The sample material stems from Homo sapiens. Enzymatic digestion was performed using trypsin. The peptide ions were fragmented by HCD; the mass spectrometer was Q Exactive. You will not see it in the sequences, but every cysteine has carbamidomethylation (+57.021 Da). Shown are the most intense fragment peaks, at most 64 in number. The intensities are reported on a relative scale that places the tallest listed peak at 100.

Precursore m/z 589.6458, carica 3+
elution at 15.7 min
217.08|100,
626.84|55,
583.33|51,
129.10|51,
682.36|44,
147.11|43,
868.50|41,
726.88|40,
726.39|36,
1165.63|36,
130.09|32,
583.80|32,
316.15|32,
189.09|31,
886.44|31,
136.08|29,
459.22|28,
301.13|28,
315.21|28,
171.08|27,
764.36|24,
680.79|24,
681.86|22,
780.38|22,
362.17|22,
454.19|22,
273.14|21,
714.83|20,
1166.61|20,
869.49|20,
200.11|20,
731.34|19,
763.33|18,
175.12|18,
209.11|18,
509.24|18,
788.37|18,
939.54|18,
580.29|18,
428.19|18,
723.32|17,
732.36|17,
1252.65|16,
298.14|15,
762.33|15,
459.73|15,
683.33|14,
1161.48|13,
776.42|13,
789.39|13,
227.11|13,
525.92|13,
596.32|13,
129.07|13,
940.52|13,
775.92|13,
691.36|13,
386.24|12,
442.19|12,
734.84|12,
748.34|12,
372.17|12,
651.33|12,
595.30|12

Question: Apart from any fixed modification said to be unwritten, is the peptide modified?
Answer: Negative.

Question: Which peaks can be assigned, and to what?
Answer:
m/z 129.10: y1-18
m/z 130.09: y1-17
m/z 147.11: y1
m/z 189.09: a2
m/z 200.11: int AQ
m/z 217.08: b2
m/z 227.11: int PE
m/z 298.14: b3-18
m/z 315.21: y3
m/z 316.15: b3
m/z 386.24: y4
m/z 583.33: y11^2
m/z 626.84: y12^2
m/z 681.86: y13-18^2
m/z 682.36: y13-17^2
m/z 726.39: y14^2
m/z 726.88: y14^2 iso1
m/z 775.92: y15^2
m/z 776.42: y15^2 iso1
m/z 868.50: y8
m/z 939.54: y9
m/z 1165.63: y11
m/z 1252.65: y12

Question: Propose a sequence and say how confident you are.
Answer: TDVAQSPEAPKQEAPAK (almost certain, 99%)

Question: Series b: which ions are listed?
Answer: b2 and b3.

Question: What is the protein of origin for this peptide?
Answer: Ribosome-binding protein 1 (RRBP1, Q9P2E9), residues 610 to 626.

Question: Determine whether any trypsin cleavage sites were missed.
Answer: 1 in total, after K11.

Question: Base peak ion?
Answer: m/z 217.08 is due to b2, that is, the first 2 residues (TD), charge 1+.